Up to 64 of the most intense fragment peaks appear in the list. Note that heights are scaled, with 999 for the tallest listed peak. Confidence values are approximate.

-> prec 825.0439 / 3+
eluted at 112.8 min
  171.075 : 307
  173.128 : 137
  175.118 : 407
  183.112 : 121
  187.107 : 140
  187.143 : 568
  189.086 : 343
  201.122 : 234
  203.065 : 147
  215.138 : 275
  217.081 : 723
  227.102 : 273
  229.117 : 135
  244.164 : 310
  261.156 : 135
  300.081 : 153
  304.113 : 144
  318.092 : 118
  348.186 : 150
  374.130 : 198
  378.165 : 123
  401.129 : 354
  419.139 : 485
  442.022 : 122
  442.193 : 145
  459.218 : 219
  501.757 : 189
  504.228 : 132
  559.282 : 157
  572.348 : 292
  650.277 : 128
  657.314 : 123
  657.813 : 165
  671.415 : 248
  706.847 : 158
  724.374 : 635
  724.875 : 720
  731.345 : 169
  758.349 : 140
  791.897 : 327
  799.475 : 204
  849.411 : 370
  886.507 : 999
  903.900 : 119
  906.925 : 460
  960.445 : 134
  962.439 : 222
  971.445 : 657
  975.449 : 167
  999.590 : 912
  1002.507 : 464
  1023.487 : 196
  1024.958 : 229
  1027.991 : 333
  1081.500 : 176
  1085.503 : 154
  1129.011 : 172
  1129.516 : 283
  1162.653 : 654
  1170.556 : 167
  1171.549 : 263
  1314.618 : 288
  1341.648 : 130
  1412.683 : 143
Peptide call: TDSDIEDDGLAANFREFTQSNK - 99%
Mods: none
Elemental formula: C103H157N29O42
Monoisotopic mass: 2472.1041 Da
Precursor error: +2.3 ppm
Share of listed intensity explained: 36%
Backbone bonds with an ion: 11 of 21
Protein's organism: Sparus aurata
Residues whose order the peaks leave open: T1-D2, G9-L10, A12-Q19, N21-K22
Fragment annotation:
  171.075 : 307 (unknown)
  173.128 : 137 (unknown)
  175.118 : 407 (unknown)
  183.112 : 121 (unknown)
  187.107 : 140 (unknown)
  187.143 : 568 (unknown)
  189.086 : 343 (a2+)
  201.122 : 234 (unknown)
  203.065 : 147 (unknown)
  215.138 : 275 (unknown)
  217.081 : 723 (b2+)
  227.102 : 273 (unknown)
  229.117 : 135 (unknown)
  244.164 : 310 (unknown)
  261.156 : 135 (y2+)
  300.081 : 153 (int DSD-H2O)
  304.113 : 144 (b3+)
  318.092 : 118 (int DSD)
  348.186 : 150 (y3+)
  374.130 : 198 (unknown)
  378.165 : 123 (int EFT)
  401.129 : 354 (b4-H2O+)
  419.139 : 485 (b4+)
  442.022 : 122 (unknown)
  442.193 : 145 (unknown)
  459.218 : 219 (y4-NH3+)
  501.757 : 189 (unknown)
  504.228 : 132 (unknown)
  559.282 : 157 (y5-H2O+)
  572.348 : 292 (unknown)
  650.277 : 128 (unknown)
  657.314 : 123 (unknown)
  657.813 : 165 (unknown)
  671.415 : 248 (unknown)
  706.847 : 158 (y12++)
  724.374 : 635 (unknown)
  724.875 : 720 (unknown)
  731.345 : 169 (unknown)
  758.349 : 140 (unknown)
  791.897 : 327 (y14++)
  799.475 : 204 (unknown)
  849.411 : 370 (y15++)
  886.507 : 999 (unknown)
  903.900 : 119 (unknown)
  906.925 : 460 (y16++)
  960.445 : 134 (unknown)
  962.439 : 222 (y17-H2O++)
  971.445 : 657 (y17++)
  975.449 : 167 (unknown)
  999.590 : 912 (unknown)
  1002.507 : 464 (unknown)
  1023.487 : 196 (unknown)
  1024.958 : 229 (unknown)
  1027.991 : 333 (y18++)
  1081.500 : 176 (unknown)
  1085.503 : 154 (y19++)
  1129.011 : 172 (y20++)
  1129.516 : 283 (y20++ iso1)
  1162.653 : 654 (unknown)
  1170.556 : 167 (unknown)
  1171.549 : 263 (unknown)
  1314.618 : 288 (unknown)
  1341.648 : 130 (y11+)
  1412.683 : 143 (y12+)

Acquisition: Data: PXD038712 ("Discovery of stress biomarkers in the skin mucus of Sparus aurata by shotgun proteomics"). The sample material stems from Sparus aurata. Sample details: material: skin mucus; treatment: hypoxia. Peptides were produced with trypsin as the protease. Measured on Q Exactive.